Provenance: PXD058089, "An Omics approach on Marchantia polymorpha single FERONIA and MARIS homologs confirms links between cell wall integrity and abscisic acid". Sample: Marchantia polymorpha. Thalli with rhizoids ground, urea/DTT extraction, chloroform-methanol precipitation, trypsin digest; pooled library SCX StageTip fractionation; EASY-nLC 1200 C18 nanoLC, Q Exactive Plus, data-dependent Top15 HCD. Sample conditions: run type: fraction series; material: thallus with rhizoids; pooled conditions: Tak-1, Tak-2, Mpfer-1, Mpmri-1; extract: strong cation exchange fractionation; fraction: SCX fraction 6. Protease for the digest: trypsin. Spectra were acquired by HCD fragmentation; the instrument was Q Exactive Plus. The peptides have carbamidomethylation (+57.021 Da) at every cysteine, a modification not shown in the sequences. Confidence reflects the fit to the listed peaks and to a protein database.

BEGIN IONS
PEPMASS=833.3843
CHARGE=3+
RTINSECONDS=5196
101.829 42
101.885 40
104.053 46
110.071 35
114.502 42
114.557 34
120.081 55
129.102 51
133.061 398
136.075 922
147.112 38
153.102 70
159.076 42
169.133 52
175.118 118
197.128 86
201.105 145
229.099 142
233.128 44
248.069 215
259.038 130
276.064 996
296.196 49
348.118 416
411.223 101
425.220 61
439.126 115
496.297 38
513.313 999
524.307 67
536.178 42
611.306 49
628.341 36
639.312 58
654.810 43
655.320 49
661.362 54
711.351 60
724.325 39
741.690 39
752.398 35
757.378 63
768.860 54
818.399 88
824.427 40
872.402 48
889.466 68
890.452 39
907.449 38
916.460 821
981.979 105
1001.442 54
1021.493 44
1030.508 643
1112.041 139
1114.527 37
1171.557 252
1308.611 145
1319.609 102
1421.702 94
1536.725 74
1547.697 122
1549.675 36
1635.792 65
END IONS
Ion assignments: 175.118 -> y1 +R, 513.313 -> y4 +PQI, 628.341 -> y5 +D, 757.378 -> y6 +E, 872.402 -> y7 +D, 1001.442 -> y8 +E, 1114.527 -> y9 +L, 1171.557 -> y10 +G, 1308.611 -> y11 +H, 654.810 -> y11 2+, 1421.702 -> y12 +L, 711.351 -> y12 2+, 1536.725 -> y13 +D, 768.860 -> y13 2+, 1635.792 -> y14 +V, 818.399 -> y14 2+, 916.460 -> y16 2+ +PV, 981.979 -> y17 2+ +M, 1030.508 -> y18 2+ +P, 1112.041 -> y19 2+ +Y, 741.690 -> y19 3+, 276.064 -> b2 +DC, 439.126 -> b3 +Y, 536.178 -> b4 +P, 907.449 -> y16-H2O 2+, 1021.493 -> y18-H2O 2+, 248.069 -> a2, 169.133 -> internal PV-CO, 197.128 -> internal PV, 201.105 -> internal PM-CO, 229.099 -> internal PM, 296.196 -> internal PVV, 411.223 -> internal PVVD, 425.220 -> internal PMPV, 524.307 -> internal PVVDL, 639.312 -> internal PMPVVD, 661.362 -> internal PVVDLH, 104.053 -> imm M, 110.071 -> imm H, 136.075 -> imm Y
Putative peptide: DCYPMPVVDLHGLEDEDPQIR
Assignment confidence: 99%
Modified residues: only the fixed ones; Formula: C107H164N28O37S2; Mass error: +2.3 ppm; Measured neutral mass: 2497.131 Da; Residues whose order the peaks leave open: D1-C2, P6-V7, P18-I20